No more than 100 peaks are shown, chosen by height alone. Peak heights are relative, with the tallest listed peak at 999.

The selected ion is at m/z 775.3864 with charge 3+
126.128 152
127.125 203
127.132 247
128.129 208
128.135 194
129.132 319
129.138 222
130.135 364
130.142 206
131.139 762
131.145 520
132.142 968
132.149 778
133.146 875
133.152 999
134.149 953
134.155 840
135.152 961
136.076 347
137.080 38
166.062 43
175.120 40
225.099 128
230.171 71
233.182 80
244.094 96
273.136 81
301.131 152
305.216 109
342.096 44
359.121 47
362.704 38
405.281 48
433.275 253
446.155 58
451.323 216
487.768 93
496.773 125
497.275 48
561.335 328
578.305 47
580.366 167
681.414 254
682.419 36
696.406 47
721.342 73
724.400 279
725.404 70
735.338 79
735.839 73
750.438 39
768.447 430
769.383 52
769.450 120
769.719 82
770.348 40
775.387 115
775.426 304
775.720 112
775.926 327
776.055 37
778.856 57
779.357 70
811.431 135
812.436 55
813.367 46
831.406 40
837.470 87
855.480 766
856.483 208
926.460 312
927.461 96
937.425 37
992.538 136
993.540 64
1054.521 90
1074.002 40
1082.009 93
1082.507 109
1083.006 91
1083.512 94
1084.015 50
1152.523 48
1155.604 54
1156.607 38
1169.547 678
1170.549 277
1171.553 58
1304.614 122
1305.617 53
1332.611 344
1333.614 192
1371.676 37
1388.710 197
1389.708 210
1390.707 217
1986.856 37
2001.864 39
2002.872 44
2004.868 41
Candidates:
* [TMTpro]-QQYSDQDYHSSTEK[TMTpro] (very strong, 99%)
Error: +6.9 ppm; Share of listed intensity explained: 88%; Backbone bonds with an ion: 13 of 13; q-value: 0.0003; Species: Mus musculus
Fragment matches:
451.32 → y1
580.37 → y2
681.41 → y3
768.45 → y4
855.48 → y5
992.54 → y6
496.77 → y6++
1155.60 → y7
578.31 → y7++
433.28 → b1
561.34 → b2
724.40 → b3
811.43 → b4
926.46 → b5
1054.52 → b6
1169.55 → b7
1332.61 → b8
735.34 → b9++
778.86 → b10++
937.43 → b13++
750.44 → y4-H2O
837.47 → y5-H2O
487.77 → y6-H2O++
1152.52 → b7-NH3
770.35 → b10-NH3++
813.37 → b11-H2O++
405.28 → a1
696.41 → a3
1304.61 → a8
769.38 → precursor-H2O+++
775.39 → precursor+++
225.10 → internal-HS
244.09 → internal-DQ
273.14 → internal-YH-CO
301.13 → internal-YH
359.12 → internal-DQD
446.16 → internal-SDQD
136.08 → imm Y
305.22 → cleaved tag
126.13 → reporter ion
127.13 → reporter ion
127.13 → reporter ion
128.13 → reporter ion
128.14 → reporter ion
129.13 → reporter ion
129.14 → reporter ion
130.14 → reporter ion
130.14 → reporter ion
131.14 → reporter ion
131.15 → reporter ion
132.14 → reporter ion
132.15 → reporter ion
133.15 → reporter ion
133.15 → reporter ion
134.15 → reporter ion
134.16 → reporter ion
135.15 → reporter ion
137.08 → imm Y iso1
497.28 → y6++ iso1
682.42 → y3 iso1
725.40 → b3 iso1
735.84 → b9++ iso1
769.45 → y4 iso1
769.72 → precursor-H2O+++ iso1
775.72 → precursor+++ iso1
776.06 → precursor+++ iso2
779.36 → b10++ iso1
812.44 → b4 iso1
856.48 → y5 iso1
927.46 → b5 iso1
993.54 → y6 iso1
1156.61 → y7 iso1
1170.55 → b7 iso1
1171.55 → b7 iso2
1305.62 → a8 iso1
1333.61 → b8 iso1

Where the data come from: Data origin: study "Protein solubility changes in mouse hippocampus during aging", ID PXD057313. The biological material was derived from Mus musculus. Hippocampal tissue fractions run on short gels, in-gel trypsin digestion, TMT18-plex labelling, pooled, basic pH RP fractionation, nano C18 90 min gradient LC-MS/MS on Orbitrap Exploris 480, data-dependent HCD. Sample details: run type: fraction series; material: hippocampus; fraction: 27. Protein cleavage by trypsin. Note that the data were acquired on Orbitrap Exploris 480 with HCD fragmentation.